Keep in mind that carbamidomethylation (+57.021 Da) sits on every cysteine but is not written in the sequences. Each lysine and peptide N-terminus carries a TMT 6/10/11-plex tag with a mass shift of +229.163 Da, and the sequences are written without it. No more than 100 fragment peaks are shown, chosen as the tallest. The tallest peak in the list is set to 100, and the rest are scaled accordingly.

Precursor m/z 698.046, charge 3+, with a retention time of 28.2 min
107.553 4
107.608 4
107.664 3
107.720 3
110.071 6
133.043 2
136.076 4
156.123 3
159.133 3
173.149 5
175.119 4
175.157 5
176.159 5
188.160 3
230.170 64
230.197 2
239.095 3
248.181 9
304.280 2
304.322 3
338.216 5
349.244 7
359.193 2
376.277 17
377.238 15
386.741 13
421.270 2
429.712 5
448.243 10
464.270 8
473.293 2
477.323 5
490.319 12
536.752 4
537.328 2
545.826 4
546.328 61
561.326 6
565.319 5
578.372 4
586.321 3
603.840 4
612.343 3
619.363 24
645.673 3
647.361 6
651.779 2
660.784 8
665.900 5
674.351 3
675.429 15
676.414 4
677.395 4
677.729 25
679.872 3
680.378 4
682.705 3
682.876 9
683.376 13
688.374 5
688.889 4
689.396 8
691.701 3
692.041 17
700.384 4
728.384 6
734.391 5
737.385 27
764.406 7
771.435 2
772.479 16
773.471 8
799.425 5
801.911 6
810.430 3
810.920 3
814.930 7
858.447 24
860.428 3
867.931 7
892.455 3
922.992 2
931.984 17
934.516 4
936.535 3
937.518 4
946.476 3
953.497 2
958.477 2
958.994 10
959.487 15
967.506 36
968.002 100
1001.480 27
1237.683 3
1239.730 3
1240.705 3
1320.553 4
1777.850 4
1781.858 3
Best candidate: FSTYASDKDENK
Assignment confidence: almost certain
Alternatives: none
Modified residues: only the fixed ones | Formula: C84[13C]12H149N18[15N]3O30 | Calculated mass: 2091.1093 Da | Intensity explained: 45% | Order not fixed by the main ion series: none
Explained peaks: 136.076 is imm. Y, 230.170 is intact tag, 349.244 is a1, 376.277 is y1, 377.238 is b1, 464.270 is b2, 473.293 is y2-17, 490.319 is y2, 537.328 is a3, 546.328 is y5(2+), 565.319 is b3, 603.840 is y6(2+), 619.363 is y3, 647.361 is y7(2+), 679.872 is b8(2+), 680.378 is b8(2+)+i, 682.876 is y8(2+), 683.376 is y8(2+)+i, 692.041 is prec-18(3+), 700.384 is a4, 728.384 is b4, 734.391 is y4, 737.385 is b9(2+), 764.406 is y9(2+), 799.425 is b5, 801.911 is b10(2+), 814.930 is y10(2+), 858.447 is y11(2+), 1001.480 is b7

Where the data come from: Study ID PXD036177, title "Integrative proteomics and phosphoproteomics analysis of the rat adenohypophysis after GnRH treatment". The sample was prepared from Rattus norvegicus. Protease used: trypsin. Fragmentation: HCD; instrument: Q Exactive HF.